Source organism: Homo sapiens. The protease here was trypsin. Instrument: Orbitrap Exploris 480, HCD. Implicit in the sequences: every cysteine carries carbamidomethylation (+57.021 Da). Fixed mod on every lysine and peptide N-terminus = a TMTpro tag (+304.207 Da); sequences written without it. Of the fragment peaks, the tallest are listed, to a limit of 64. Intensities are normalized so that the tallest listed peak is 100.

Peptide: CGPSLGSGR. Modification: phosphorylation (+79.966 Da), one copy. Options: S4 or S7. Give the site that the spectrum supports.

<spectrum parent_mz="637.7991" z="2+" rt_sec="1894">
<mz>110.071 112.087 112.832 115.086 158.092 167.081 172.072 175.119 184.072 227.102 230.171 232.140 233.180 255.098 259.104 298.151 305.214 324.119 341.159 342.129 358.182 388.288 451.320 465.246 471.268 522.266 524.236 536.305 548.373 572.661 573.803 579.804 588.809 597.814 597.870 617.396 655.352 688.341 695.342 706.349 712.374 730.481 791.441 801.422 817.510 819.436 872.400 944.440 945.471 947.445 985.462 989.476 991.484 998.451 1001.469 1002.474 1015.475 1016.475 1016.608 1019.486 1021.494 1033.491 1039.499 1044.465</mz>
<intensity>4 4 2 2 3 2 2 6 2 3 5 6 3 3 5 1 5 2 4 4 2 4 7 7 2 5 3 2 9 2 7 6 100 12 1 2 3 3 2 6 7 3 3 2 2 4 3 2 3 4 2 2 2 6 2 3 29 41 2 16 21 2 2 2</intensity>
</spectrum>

Looking at b4 at 706.349 and b5 at 819.436, the match is with S7, not with S4. The modification is on S7: CGPSLGS(ph)GR.

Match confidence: very high
Identified fragments:
immonium R-NH3: 112.087
y1-NH3: 158.092
y1: 175.119
y2: 232.140
intact tag: 305.214
y4-H3PO4: 358.182
b1: 465.246
y5-H3PO4: 471.268
b2: 522.266
p-H3PO4++: 588.809
y7-H3PO4: 655.352
b4-H2O: 688.341
b4: 706.349
y8-H3PO4: 712.374
a5: 791.441
b5-H2O: 801.422
b5: 819.436
b7-H3PO4: 945.471